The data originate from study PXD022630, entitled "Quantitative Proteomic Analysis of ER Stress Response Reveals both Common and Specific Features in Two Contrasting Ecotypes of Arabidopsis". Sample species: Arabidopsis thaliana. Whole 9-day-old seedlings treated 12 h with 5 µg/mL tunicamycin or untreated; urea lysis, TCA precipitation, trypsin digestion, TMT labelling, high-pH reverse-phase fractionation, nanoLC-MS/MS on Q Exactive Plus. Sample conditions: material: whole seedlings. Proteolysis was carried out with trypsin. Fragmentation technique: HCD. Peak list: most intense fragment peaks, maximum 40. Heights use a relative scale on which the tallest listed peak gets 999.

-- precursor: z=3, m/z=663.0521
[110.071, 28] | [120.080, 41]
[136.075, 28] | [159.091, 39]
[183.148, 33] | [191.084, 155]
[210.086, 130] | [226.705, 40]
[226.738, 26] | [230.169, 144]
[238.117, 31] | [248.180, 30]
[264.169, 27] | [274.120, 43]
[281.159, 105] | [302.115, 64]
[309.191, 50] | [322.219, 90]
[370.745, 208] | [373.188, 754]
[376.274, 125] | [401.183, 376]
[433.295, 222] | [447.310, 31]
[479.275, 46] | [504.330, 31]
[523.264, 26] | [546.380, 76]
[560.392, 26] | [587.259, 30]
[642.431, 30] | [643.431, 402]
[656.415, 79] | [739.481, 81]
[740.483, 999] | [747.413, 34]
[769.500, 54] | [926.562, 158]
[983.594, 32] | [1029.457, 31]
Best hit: (+229.16)-VEVVIVDVSAGADQK(+229.16)
Conf.: 0.90
Formula: C82[13C]8H153N19[15N]2O28
Calculated mass: 1986.1403 Da
Cleavages seen: 6 of 14
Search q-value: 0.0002
Residues the ladder does not order: V1-V4, V6-D7, V8-A10, G11-D13
Peaks accounted for:
mz,ion
230.169,tag ion
376.274,y1
504.330,y2
656.415,b4
747.413,y5
769.500,b5
983.594,b7